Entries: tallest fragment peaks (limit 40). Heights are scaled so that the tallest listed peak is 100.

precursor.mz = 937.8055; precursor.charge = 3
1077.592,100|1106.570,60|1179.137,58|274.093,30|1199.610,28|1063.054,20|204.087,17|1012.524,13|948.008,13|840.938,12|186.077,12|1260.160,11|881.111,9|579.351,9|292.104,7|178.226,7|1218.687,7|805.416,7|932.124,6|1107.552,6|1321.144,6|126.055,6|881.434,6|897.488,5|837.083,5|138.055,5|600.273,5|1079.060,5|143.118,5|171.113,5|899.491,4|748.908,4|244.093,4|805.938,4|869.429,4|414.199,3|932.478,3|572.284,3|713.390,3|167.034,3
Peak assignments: 143.12 (a2); 171.11 (b2); 414.20 (b4); 572.28 (a5); 600.27 (b5); 805.42 (y13^2); 840.94 (y14^2); 897.49 (y15^2); 932.12 (precursor-NH3^3); 948.01 (y16^2); 1012.52 (y17^2); 1063.05 (y18^2); 1106.57 (y19^2); 1199.61 (y20^2); 1321.14 (y22^2)
Proposed peptides:
* AVDQWSTETIASHEDIERLVEQVR - probable
Mods: none
Chemical formula: C120H191N35O43
Monoisotopic mass: 2810.3835 Da
Cleavages seen: 9 of 23
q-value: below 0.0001
Source protein: Galectin-3-binding protein (Lgals3bp, Q07797)
Protein positions: 324-347
Order not shown by the fragments: A1-V2, D3-Q4, S12-R24

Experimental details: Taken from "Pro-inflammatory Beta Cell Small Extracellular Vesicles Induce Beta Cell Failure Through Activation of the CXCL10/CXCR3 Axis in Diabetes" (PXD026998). Sampled organism(s): Mus musculus. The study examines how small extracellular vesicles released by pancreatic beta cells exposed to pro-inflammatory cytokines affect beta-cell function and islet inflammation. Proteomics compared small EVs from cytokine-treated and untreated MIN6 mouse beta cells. Protein digestion was performed with trypsin. The fragmentation method was HCD, and the measurements were made on Orbitrap Fusion Lumos.